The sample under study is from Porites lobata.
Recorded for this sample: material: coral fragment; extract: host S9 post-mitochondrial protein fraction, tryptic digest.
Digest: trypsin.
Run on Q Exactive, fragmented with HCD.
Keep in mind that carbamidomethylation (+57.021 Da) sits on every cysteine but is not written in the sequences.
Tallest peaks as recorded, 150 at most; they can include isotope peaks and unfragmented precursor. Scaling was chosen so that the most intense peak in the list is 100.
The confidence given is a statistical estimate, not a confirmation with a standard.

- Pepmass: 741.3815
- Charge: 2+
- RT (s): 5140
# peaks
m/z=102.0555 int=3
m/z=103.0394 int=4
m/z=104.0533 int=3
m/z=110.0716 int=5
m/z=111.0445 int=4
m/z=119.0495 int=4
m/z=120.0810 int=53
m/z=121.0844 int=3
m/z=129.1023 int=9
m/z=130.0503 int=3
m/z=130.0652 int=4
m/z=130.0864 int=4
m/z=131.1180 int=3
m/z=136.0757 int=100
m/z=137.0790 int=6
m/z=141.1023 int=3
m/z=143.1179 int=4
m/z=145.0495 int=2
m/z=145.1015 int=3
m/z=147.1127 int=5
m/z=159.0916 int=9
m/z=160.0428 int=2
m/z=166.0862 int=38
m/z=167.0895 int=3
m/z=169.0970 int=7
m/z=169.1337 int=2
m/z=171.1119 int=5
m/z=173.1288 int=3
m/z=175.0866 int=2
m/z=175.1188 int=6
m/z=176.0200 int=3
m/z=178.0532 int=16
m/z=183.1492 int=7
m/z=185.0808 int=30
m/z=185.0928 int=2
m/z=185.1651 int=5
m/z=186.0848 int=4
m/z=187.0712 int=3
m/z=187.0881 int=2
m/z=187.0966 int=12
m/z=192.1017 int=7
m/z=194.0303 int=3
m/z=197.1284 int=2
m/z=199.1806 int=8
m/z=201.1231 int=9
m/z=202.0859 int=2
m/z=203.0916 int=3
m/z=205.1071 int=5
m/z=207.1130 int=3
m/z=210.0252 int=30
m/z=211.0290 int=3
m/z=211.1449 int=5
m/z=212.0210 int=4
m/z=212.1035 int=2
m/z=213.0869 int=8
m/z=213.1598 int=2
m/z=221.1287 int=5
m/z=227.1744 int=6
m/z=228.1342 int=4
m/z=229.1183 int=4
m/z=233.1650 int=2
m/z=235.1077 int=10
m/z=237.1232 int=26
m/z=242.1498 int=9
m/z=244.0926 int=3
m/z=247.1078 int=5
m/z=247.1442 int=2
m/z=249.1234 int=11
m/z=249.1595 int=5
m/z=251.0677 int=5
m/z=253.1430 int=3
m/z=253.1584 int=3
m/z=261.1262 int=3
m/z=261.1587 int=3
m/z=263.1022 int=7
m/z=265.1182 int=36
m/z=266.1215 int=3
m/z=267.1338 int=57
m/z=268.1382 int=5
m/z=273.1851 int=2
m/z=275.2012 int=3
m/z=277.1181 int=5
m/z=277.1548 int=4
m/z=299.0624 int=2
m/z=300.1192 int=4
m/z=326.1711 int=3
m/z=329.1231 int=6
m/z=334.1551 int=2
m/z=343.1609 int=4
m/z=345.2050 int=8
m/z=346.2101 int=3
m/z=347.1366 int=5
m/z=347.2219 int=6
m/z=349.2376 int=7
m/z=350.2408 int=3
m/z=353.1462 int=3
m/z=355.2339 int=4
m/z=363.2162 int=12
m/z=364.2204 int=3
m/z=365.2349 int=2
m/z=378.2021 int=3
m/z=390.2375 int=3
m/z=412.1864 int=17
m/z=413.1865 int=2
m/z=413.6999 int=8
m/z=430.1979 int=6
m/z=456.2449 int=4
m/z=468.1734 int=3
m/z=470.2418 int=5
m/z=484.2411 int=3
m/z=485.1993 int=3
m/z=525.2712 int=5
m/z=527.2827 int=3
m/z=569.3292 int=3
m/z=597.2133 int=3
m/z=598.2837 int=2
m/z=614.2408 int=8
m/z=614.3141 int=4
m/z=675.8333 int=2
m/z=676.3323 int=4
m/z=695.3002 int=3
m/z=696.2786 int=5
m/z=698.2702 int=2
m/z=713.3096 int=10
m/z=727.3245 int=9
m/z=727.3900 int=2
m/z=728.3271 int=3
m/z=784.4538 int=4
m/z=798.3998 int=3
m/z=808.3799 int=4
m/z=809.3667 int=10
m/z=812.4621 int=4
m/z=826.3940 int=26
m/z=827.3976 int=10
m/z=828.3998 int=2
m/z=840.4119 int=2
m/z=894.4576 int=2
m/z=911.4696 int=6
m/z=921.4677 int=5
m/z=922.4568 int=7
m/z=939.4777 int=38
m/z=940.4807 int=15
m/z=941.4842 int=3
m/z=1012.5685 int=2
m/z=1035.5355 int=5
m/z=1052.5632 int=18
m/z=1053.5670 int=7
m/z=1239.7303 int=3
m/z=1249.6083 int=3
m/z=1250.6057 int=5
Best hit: LPDSANEVLIYTF
ID confidence: high
Molecular formula: C69H104N14O22
Calculated monoisotopic mass: 1480.7450 Da
Matched intensity: 59%
Bonds covered: 10 of 12
Source protein: Uncharacterized protein (PLOB_00044627, A0ABN8PKS5)
Protein positions: 28-40
Species: Porites lobata
Stretches of unproven order: L1-P2, S4-A5
Assignments: 102.0555 E immonium, 120.0810 F immonium, 121.0844 F immonium+i, 136.0757 Y immonium, 137.0790 Y immonium+i, 166.0862 y1, 167.0895 y1+i, 183.1492 a2, 185.0928 PD-CO internal, 185.1651 VL-CO internal, 199.1806 LI-CO internal, 201.1231 EV-CO internal, 211.1449 b2, 213.0869 PD internal, 213.1598 VL internal, 227.1744 LI internal, 229.1183 EV internal, 237.1232 YT-CO internal, 244.0926 NE internal, 247.1078 YT-H2O internal, 249.1234 y2-H2O, 249.1595 IY-CO internal, 265.1182 YT internal, 266.1215 YT internal+i, 267.1338 y2, 268.1382 y2+i, 277.1548 IY internal, 300.1192 PDS internal, 326.1711 b3, 343.1609 NEV internal, 378.2021 IYT internal, 390.2375 LIY internal, 412.1864 y3-H2O, 413.1865 y3-H2O+i, 430.1979 y3, 456.2449 a5, 484.2411 b5, 485.1993 PDSAN internal, 525.2712 y4-H2O, 598.2837 b6, 614.2408 PDSANE internal, 727.3245 b7, 728.3271 b7+i, 798.3998 a8, 808.3799 b8-H2O, 809.3667 b8-NH3, 826.3940 b8, 827.3976 b8+i, 828.3998 b8+2i, 921.4677 b9-H2O, 922.4568 b9-NH3, 939.4777 b9, 940.4807 b9+i, 941.4842 b9+2i, 1035.5355 b10-NH3, 1052.5632 b10, 1053.5670 b10+i